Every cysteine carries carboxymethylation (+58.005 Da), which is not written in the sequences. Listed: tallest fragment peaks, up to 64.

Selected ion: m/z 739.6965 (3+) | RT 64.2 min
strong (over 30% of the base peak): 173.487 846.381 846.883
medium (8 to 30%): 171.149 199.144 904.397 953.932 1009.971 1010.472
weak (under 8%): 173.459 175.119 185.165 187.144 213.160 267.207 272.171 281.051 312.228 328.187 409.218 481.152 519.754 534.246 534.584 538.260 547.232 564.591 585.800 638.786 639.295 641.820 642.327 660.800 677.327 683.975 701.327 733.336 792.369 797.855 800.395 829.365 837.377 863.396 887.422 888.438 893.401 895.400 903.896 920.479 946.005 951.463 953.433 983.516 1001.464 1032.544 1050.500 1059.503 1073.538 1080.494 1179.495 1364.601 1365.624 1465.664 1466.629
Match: VVIVDPETGKEM(diox)SVYEAYR - fairly confident
PTMs: dioxidation on M12
Formula: C97H153N23O34S
Backbone bonds with an ion: 15 of 18
Observed mass: 2216.068 Da
Residues whose order the peaks leave open: G9-K10, E11-M12, A17-Y18
Fragment assignments: {"175.12": "y1", "409.22": "y3", "538.26": "y4", "701.33": "y5", "800.40": "y6", "887.42": "y7", "1179.50": "y9", "1364.60": "y11", "1465.66": "y12", "733.34": "y12(2+)", "797.86": "y13(2+)", "846.38": "y14(2+)", "903.90": "y15(2+)", "953.43": "y16(2+)", "1009.97": "y17(2+)", "1059.50": "y18(2+)", "199.14": "b2", "312.23": "b3", "837.38": "y14-18(2+)", "1001.46": "y17-17(2+)", "1050.50": "y18-18(2+)", "171.15": "a2", "328.19": "internal IVD", "846.88": "y14(2+) 13C", "904.40": "y15(2+) 13C", "953.93": "y16(2+) 13C", "1010.47": "y17(2+) 13C"}

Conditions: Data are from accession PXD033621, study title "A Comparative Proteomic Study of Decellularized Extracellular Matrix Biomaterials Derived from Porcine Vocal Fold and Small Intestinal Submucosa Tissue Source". The sample originates from Sus scrofa. Experimental condition: material: small intestinal submucosa; treatment: decellularized (commercial). The protein sample was treated with trypsin for digestion. The mass spectrometer was Orbitrap Fusion.